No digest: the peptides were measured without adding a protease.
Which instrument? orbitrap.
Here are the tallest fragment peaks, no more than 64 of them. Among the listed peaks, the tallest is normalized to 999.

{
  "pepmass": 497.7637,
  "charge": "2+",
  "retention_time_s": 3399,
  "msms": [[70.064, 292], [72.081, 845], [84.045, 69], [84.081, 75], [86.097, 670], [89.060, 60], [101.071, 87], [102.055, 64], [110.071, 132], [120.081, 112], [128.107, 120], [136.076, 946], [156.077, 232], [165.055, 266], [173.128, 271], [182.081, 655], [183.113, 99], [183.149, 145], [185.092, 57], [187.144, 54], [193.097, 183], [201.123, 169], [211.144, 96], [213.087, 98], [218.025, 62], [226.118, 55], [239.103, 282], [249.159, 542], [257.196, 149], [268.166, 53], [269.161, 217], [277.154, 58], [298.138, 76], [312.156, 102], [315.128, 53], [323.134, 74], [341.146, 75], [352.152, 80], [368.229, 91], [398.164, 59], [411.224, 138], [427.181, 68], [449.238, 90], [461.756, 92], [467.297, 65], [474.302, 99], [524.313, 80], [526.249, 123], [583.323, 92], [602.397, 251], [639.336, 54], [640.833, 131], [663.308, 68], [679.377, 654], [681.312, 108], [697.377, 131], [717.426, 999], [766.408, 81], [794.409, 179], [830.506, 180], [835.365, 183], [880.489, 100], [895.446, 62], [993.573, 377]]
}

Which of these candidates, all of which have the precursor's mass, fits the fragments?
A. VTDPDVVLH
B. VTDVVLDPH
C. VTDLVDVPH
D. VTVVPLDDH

Result: A, VTDPDVVLH.

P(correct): 0.99
Labelled peaks: 70.06 = imm(P), 72.08 = imm(V), 86.10 = imm(L/I), 110.07 = imm(H), 156.08 = y1, 173.13 = a2, 183.11 = b2-18, 201.12 = b2, 269.16 = y2, 298.14 = b3-18, 312.16 = int(PDV), 368.23 = y3, 411.22 = int(PDVV), 427.18 = int(DPDV), 467.30 = y4, 679.38 = y6, 794.41 = y7, 895.45 = y8